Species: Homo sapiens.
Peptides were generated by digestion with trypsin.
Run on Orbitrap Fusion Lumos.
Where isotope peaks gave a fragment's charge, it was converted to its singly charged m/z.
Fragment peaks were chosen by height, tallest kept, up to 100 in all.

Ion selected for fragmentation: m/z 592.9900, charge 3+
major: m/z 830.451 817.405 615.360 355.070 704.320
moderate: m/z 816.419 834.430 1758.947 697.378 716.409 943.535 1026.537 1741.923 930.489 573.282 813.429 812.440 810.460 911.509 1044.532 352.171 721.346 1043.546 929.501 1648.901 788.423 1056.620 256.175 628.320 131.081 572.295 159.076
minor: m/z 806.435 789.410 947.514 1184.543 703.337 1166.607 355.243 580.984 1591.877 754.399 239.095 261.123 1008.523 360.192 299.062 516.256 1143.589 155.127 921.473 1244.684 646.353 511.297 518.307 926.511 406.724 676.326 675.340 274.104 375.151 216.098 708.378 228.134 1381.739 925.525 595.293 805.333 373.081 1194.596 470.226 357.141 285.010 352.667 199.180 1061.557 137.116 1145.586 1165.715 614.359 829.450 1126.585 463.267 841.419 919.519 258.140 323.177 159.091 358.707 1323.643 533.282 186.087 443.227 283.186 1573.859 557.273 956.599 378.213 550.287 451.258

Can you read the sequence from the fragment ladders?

The precursor ion (m/z 592.9900, charge 3+) has a neutral mass of 1775.948 Da.

Beginning at water plus a proton (19.018), read the y ions from the C-terminus:
y1 155.127: +136.109 = K(+8.01)
y2 256.175: +101.048 = T
y3 355.243: +99.068 = V
y4 518.307: +163.064 = Y
y5 615.360: +97.053 = P
y6 716.409: +101.049 = T
y7 830.451: +114.042 = N
y8 943.535: +113.084 = L/I
y9 1056.620: +113.085 = L/I
y11 1244.684: +188.064 = a gap that may be G + M, or S + T (this step gives no order)
y12 1381.739: +137.055 = H
y14 1591.877: +210.138 = a gap that may be L/I + P (this step gives no order)
y15 1648.901: +57.024 = G
Delta (MH+ - last y): 128.05 = Q

b-ion ladder, read starting at the N-terminus, from a single proton (1.007):
b2 186.087: +185.080 = a gap that may be A + N, or G + Q (this step gives no order)
b? 533.282: +347.195 = unidentified residues
b? 721.346: +188.064 = a gap that may be G + M, or S + T (this step gives no order)
b? 834.430: +113.084 = L/I
b? 947.514: +113.084 = L/I
b? 1061.557: +114.043 = N

From these steps alone: QG[gap 210.138]H[gap 188.064]LLNTPYVTK(+8). Mass does not tell L from I, so L stands for either.

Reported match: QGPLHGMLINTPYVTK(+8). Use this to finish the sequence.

210.138: PL, 210.137 by calculation
188.064: GM, 188.062 by calculation
The whole peptide comes to 1775.948 Da, against 1775.948 measured.

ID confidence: 99%
Fragment ions: 137.116 y1-H2O, 155.127 y1, 186.087 b2, 216.098 int NT, 228.134 int IN, 256.175 y2, 258.140 b5-H2O++, 261.123 int PY, 352.171 b7-H2O++, 352.667 b7-NH3++, 355.243 y3, 358.707 y6++, 360.192 int PYV, 378.213 b4-H2O, 406.724 y7-H2O++, 463.267 y8-H2O++, 516.256 b5-NH3, 518.307 y4, 533.282 b5, 572.295 b6-H2O, 573.282 b6-NH3, 615.360 y5, 703.337 b7-H2O, 704.320 b7-NH3, 716.409 y6, 721.346 b7, 806.435 a8, 812.440 y7-H2O, 813.429 y7-NH3, 816.419 b8-H2O, 817.405 b8-NH3, 830.451 y7, 834.430 b8, 919.519 a9, 925.525 y8-H2O, 926.511 y8-NH3, 929.501 b9-H2O, 930.489 b9-NH3, 943.535 y8, 947.514 b9, 1043.546 b10-H2O, 1044.532 b10-NH3, 1056.620 y9, 1061.557 b10, 1145.586 b11-NH3, 1244.684 y11, 1381.739 y12, 1573.859 y14-H2O, 1591.877 y14, 1648.901 y15